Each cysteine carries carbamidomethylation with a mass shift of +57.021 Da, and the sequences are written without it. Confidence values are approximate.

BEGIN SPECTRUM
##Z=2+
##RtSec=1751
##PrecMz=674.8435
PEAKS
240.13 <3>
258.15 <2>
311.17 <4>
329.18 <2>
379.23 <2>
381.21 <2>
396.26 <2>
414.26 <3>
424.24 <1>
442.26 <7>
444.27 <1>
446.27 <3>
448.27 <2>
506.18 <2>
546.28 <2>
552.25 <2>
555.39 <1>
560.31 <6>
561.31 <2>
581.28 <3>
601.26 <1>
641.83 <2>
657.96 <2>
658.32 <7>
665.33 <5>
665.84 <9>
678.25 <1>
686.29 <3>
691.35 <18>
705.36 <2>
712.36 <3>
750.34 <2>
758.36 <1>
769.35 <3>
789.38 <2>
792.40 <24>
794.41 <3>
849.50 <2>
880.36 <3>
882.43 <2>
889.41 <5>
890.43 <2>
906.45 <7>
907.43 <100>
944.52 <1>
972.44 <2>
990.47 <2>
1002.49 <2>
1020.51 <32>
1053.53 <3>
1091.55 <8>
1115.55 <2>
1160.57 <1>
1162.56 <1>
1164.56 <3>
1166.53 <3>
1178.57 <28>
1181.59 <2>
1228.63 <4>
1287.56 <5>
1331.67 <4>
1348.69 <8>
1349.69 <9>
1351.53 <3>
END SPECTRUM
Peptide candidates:
- GISAIDTMNSIAR (0.99)
Modifications: none; Elemental formula: C55H97N17O20S; Calculated mass: 1347.6816 Da; Precursor error: -6.8 ppm; Bonds covered: 8 of 12; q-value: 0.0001; Residues the ladder does not order: G1-I2, S10-R13
Annotated peaks: b3-H2O at 240.13 | b3 at 258.15 | b4 at 329.18 | b5 at 442.26 | y4 at 446.27 | y10²⁺ at 546.28 | y5 at 560.31 | y11-NH3²⁺ at 581.28 | precursor-H2O²⁺ at 665.84 | y6 at 691.35 | b8 at 789.38 | y7 at 792.40 | y8-H2O at 889.41 | y8 at 907.43 | b10-H2O at 972.44 | y9-H2O at 1002.49 | y9 at 1020.51 | y10 at 1091.55 | y11-H2O at 1160.57 | y11 at 1178.57 | precursor at 1348.69 | precursor isotope at 1349.69

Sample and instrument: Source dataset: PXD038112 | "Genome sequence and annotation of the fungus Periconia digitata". In terms of species, the sample is from Periconia digitata. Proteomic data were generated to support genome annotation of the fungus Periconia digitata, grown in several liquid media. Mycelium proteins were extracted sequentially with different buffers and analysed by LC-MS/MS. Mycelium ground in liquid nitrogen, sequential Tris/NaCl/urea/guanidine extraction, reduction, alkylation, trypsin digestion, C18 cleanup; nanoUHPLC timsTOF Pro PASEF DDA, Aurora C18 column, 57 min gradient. The sample: strain: Y3 (CNCM I-4278); material: mycelium. Proteins were proteolysed with trypsin. The mass spectrometer was timsTOF Pro.